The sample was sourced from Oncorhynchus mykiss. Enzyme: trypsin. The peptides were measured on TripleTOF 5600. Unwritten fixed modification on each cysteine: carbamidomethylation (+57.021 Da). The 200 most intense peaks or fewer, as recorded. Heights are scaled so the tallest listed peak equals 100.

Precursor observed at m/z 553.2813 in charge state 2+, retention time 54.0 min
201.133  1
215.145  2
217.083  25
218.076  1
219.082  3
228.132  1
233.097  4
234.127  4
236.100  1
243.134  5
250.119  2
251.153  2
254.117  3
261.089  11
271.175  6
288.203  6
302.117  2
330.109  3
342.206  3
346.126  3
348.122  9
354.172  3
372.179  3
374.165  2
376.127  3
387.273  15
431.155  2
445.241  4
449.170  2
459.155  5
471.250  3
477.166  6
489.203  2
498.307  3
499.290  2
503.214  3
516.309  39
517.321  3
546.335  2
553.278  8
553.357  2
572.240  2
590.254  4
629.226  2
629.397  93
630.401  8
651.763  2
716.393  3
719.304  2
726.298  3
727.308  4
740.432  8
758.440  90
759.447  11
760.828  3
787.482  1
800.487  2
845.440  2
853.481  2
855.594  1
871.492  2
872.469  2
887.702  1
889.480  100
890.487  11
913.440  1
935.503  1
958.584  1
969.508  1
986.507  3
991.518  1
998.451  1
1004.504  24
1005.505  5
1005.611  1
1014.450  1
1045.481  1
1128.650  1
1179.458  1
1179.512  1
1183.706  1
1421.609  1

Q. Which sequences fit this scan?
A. TDMELEVLR (0.99)

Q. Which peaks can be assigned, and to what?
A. 217.083 b2, 233.097 int(ME-CO), 243.134 int(EL), 261.089 int(ME), 271.175 y2-NH3, 288.203 y2, 330.109 b3-H2O, 348.122 b3, 372.179 int(ELE), 387.273 y3, 445.241 y7++, 449.170 a4, 459.155 b4-H2O, 477.166 b4, 489.203 int(DMEL), 498.307 y4-H2O, 499.290 y4-NH3, 503.214 int(MELE), 516.309 y4, 553.278 precursor++, 572.240 b5-H2O, 590.254 b5, 629.397 y5, 630.401 y5 isotope, 719.304 b6, 740.432 y6-H2O, 758.440 y6, 759.447 y6 isotope, 872.469 y7-NH3, 889.480 y7, 890.487 y7 isotope, 913.440 b8-H2O, 986.507 y8-H2O, 1004.504 y8, 1005.505 y8 isotope